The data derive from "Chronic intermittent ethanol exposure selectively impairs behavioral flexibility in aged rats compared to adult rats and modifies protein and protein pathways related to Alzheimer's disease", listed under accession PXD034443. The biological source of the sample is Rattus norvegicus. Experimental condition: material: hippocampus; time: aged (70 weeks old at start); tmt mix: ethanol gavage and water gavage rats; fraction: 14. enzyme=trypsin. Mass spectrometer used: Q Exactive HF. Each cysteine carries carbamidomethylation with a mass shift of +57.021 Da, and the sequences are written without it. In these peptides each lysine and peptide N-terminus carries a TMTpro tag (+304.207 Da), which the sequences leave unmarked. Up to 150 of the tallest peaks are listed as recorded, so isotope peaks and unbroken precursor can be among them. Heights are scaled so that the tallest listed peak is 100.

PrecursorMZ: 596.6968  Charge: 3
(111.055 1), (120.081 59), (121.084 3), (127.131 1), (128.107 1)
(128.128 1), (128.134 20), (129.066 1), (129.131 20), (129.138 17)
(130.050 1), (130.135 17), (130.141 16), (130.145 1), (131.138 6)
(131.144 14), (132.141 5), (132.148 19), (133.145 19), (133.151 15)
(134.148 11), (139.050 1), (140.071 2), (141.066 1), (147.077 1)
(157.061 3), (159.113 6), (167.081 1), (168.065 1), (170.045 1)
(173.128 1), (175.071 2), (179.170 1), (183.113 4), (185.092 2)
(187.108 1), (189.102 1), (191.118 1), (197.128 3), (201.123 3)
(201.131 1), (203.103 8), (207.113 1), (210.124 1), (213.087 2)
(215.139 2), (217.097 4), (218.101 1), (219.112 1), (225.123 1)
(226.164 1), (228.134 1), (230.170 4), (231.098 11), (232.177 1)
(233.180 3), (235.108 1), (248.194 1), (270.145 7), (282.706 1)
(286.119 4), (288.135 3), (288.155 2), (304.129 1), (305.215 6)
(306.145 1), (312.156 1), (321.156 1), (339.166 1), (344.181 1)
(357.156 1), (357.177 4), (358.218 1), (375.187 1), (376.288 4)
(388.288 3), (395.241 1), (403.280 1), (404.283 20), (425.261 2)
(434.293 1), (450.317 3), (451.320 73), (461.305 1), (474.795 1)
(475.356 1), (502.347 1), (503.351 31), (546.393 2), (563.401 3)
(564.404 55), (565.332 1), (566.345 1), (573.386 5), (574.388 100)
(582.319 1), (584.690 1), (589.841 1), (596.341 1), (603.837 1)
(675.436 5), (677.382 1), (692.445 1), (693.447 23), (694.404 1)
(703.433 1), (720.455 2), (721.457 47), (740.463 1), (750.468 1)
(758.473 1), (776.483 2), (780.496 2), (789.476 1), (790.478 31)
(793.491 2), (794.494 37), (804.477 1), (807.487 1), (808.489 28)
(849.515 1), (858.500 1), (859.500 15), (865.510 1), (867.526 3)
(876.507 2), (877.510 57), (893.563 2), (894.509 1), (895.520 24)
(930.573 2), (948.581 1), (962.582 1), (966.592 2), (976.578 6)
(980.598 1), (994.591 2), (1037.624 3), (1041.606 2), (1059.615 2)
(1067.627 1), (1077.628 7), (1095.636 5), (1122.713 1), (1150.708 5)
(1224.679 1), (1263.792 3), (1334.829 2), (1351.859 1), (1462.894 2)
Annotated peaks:
451.32: y1+ +K
226.16: y1++
564.40: y2+ +L
282.71: y2++
693.45: y3+ +E
794.49: y4+ +T
893.56: y5+ +V
980.60: y6+ +S
1067.63: y7+ +S
404.28: b1+ +V
503.35: b2+ +V
574.39: b3+ +A
721.46: b4+ +F
808.49: b5+ +S
895.52: b6+ +S
994.59: b7+ +V
1095.64: b8+ +T
1224.68: b9+ +E
434.29: y1-NH3+
675.44: y3-H2O+
776.48: y4-H2O+
962.58: y6-H2O+
790.48: b5-H2O+
877.51: b6-H2O+
976.58: b7-H2O+
1077.63: b8-H2O+
376.29: a1+
475.36: a2+
546.39: a3+
780.50: a5+
867.53: a6+
966.59: a7+
147.08: internal SS-CO
157.06: internal SS-H2O
159.11: internal SV-CO
173.13: internal VT-CO
175.07: internal SS
183.11: internal VT-H2O
187.11: internal SV
191.12: internal AF-CO
201.12: internal VT
203.10: internal TE-CO
207.11: internal FS-CO
213.09: internal TE-H2O
217.10: internal FS-H2O
219.11: internal AF
231.10: internal TE
235.11: internal FS
270.15: internal SVT-H2O
288.14: internal AFS-H2O
288.16: internal SVT
306.15: internal AFS
344.18: internal TEL
375.19: internal SSVT
120.08: imm. F
305.22: cleaved tag
127.13: reporter
128.13: reporter
128.13: reporter
129.13: reporter
129.14: reporter
130.14: reporter
130.14: reporter
130.15: reporter
131.14: reporter
131.14: reporter
132.14: reporter
132.15: reporter
133.15: reporter
133.15: reporter
134.15: reporter
121.08: imm. F isotope
218.10: internal FS-H2O isotope
Candidates, best first:
- VVAFSSVTELK - near certain
Modified residues: only the fixed ones | Elemental formula: C70[13C]14H140N14[15N]4O23 | Calculated mass: 1787.0690 Da | Mass error: -0.2 ppm | Matched intensity: 88% | Backbone bonds with an ion: 10 of 10 | Protein: ATP-dependent 6-phosphofructokinase, liver type (Pfkl, P30835) | Taxon: Rattus norvegicus | Observed mass: 1787.069 Da